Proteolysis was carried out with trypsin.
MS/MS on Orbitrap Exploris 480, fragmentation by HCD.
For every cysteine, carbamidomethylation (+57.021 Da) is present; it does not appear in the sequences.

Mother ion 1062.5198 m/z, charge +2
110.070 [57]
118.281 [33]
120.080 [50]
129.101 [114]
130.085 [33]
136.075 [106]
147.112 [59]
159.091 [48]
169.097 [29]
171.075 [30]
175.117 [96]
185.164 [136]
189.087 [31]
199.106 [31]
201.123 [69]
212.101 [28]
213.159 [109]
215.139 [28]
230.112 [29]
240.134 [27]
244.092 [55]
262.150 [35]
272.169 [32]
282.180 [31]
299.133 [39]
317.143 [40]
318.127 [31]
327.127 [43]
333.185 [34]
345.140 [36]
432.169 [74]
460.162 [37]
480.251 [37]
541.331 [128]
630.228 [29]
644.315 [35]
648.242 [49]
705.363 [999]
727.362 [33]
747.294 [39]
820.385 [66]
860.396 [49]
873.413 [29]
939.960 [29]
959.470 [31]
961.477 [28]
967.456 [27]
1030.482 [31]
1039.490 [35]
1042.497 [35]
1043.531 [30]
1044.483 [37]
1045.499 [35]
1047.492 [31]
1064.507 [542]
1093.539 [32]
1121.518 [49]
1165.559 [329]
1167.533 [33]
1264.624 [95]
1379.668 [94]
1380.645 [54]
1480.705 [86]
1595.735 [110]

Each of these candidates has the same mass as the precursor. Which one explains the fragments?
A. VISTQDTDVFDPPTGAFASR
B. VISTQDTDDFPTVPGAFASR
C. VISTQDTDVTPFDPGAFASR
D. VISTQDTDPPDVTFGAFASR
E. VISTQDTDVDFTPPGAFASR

Candidate C: VISTQDTDVTPFDPGAFASR. Matched b and y ions by option: 13 for A, 12 for B, 17 for C, 11 for D and 14 for E.

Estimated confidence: 99%
Interpreted peaks: F immonium at 120.080, int. ST-18 at 171.075, y1 at 175.117, a2 at 185.164, int. ST at 189.087, int. TP at 199.106, int. IS at 201.123, int. TQ-18 at 212.101, b2 at 213.159, int. TQ at 230.112, int. QD at 244.092, y2 at 262.150, b3-18 at 282.180, int. STQ-18 at 299.133, int. STQ at 317.143, int. TQD-18 at 327.127, y3 at 333.185, int. TQD at 345.140, int. STQD at 432.169, int. QDTD at 460.162, y4 at 480.251, b6 at 644.315, y7 at 705.363, b7-18 at 727.362, y8 at 820.385, b8 at 860.396, b9 at 959.470, y9 at 967.456, b10-18 at 1042.497, y10-17 at 1047.492, y10 at 1064.507, y11 at 1165.559, y12 at 1264.624, y13 at 1379.668, y14 at 1480.705, y15 at 1595.735